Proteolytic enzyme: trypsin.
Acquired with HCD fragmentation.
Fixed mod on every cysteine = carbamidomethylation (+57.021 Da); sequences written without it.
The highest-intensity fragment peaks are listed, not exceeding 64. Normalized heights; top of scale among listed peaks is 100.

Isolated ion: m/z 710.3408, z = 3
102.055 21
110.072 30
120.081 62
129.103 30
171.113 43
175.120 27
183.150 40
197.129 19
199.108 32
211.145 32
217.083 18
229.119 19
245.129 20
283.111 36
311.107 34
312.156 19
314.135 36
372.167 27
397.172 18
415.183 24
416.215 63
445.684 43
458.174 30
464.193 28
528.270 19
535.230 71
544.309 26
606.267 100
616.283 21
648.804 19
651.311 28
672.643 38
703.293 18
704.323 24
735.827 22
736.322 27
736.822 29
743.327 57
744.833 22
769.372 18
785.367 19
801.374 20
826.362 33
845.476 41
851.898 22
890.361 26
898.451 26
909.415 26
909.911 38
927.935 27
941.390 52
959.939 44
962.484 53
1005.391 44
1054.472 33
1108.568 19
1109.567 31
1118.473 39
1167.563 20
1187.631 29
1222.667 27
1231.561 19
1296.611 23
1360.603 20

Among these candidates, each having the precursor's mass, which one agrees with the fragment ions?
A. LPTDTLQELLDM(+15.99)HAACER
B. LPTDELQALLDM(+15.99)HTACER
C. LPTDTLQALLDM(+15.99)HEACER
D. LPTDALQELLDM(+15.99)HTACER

Which one? A, LPTDTLQELLDM(+15.99)HAACER. How many b and y ions match? 21 for A, 7 for B, 11 for C and 7 for D.

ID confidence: 99%
Fragment annotation: E immonium = 102.055; H immonium = 110.072; int. PT-CO = 171.113; y1 = 175.120; a2 = 183.150; int. PT = 199.108; b2 = 211.145; int. TD = 217.083; int. LD = 229.119; int. PTD = 314.135; y6^2 = 372.167; int. PTDT = 415.183; y7^2 = 445.684; y3 = 464.193; b5 = 528.270; y4 = 535.230; y5 = 606.267; y10^2 = 616.283; y17^3 = 672.643; y12-H2O^2 = 735.827; y12-NH3^2 = 736.322; y12-NH3^2+i = 736.822; y6 = 743.327; y12^2 = 744.833; y13-CH4SO^2 = 769.372; y13^2 = 801.374; y7-CH4SO = 826.362; y14^2 = 851.898; y7 = 890.361; b8 = 898.451; y15^2 = 909.415; y15^2+i = 909.911; y16-CH4SO^2 = 927.935; y8-CH4SO = 941.390; y16^2 = 959.939; y8 = 1005.391; y9-CH4SO = 1054.472; y9 = 1118.473; y10-CH4SO = 1167.563; y10 = 1231.561; y11-CH4SO = 1296.611; y11 = 1360.603